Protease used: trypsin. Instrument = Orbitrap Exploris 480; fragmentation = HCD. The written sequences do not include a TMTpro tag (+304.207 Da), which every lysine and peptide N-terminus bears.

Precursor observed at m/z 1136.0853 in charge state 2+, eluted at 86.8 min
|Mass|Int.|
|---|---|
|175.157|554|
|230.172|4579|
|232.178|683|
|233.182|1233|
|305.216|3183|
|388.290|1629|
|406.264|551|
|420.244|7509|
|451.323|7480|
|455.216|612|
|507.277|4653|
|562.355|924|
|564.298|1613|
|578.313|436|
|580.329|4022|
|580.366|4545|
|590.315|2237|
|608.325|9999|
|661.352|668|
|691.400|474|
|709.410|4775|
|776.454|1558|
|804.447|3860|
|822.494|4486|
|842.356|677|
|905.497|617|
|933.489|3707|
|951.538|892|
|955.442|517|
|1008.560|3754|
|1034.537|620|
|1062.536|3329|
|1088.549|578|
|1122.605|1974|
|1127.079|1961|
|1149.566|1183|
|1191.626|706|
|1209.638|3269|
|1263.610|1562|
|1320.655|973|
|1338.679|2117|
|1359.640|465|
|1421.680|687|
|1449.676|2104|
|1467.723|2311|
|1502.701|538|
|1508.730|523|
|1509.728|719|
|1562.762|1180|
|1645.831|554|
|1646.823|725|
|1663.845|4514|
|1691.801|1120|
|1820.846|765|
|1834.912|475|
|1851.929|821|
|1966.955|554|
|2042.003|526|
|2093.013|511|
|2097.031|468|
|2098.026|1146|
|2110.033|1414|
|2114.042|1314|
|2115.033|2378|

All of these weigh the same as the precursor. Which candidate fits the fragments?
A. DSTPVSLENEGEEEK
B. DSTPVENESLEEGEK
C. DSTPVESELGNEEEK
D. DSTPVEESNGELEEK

D. Matched b and y fragment ions: 13 for A, 15 for B, 17 for C and 24 for D.

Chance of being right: 99%
What each peak is: 451.32 = y1+ +K; 580.37 = y2+ +E; 709.41 = y3+ +E; 822.49 = y4+ +L; 951.54 = y5+ +E; 1008.56 = y6+ +G; 1122.61 = y7+ +N; 1209.64 = y8+ +S; 1338.68 = y9+ +E; 1467.72 = y10+ +E; 1663.85 = y12+ +PV; 1851.93 = y14+ +ST; 420.24 = b1+ +D; 507.28 = b2+ +S; 608.33 = b3+ +T; 804.45 = b5+ +PV; 933.49 = b6+ +E; 1062.54 = b7+ +E; 1149.57 = b8+ +S; 1263.61 = b9+ +N; 1449.68 = b11+ +GE; 1562.76 = b12+ +L; 1691.80 = b13+ +E; 1820.85 = b14+ +E; 562.36 = y2-H2O+; 691.40 = y3-H2O+; 1191.63 = y8-H2O+; 1645.83 = y12-H2O+; 1646.82 = y12-NH3+; 1834.91 = y14-NH3+; 590.32 = b3-H2O+; 580.33 = a3+; 776.45 = a5+; 905.50 = a6+; 1034.54 = a7+; 1421.68 = a11+; 1127.08 = parent-H2O++; 455.22 = int(PVEE); 305.22 = intact tag